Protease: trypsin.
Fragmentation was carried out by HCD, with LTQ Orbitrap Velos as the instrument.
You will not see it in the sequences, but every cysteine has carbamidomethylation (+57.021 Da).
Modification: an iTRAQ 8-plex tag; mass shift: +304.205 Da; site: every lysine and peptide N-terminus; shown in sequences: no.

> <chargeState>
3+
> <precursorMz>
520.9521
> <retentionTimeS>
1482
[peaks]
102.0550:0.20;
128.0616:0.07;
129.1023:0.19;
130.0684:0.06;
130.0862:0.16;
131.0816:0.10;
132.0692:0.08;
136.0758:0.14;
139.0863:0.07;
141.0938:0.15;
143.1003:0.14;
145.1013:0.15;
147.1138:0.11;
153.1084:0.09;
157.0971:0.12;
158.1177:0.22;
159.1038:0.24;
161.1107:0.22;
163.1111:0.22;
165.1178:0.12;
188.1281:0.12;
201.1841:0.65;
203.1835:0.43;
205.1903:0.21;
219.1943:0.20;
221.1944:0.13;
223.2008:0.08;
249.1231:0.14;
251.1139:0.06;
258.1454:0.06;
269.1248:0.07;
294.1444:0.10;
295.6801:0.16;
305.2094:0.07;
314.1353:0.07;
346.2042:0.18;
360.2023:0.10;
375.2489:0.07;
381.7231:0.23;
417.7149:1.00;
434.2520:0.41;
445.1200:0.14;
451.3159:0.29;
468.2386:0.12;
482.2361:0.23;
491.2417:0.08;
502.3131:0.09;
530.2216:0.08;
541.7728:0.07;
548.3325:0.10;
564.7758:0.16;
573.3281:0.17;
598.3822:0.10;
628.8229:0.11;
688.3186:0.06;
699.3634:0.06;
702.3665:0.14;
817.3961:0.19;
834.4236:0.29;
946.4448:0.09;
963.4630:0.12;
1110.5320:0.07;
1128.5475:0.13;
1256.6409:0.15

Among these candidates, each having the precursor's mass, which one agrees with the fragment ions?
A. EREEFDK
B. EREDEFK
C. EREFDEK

The peptide is EREDEFK (B).

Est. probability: 0.99
Annotation: [(102.0550, "imm. E"), (295.6801, "b2++"), (305.2094, "cleaved tag"), (360.2023, "b3++"), (417.7149, "b4++"), (434.2520, "b1"), (451.3159, "y1"), (482.2361, "b5++"), (530.2216, "internal-REDE"), (573.3281, "b2-NH3"), (598.3822, "y2"), (702.3665, "b3-NH3"), (817.3961, "b4-NH3"), (834.4236, "b4"), (946.4448, "b5-NH3"), (963.4630, "b5"), (1110.5320, "b6")]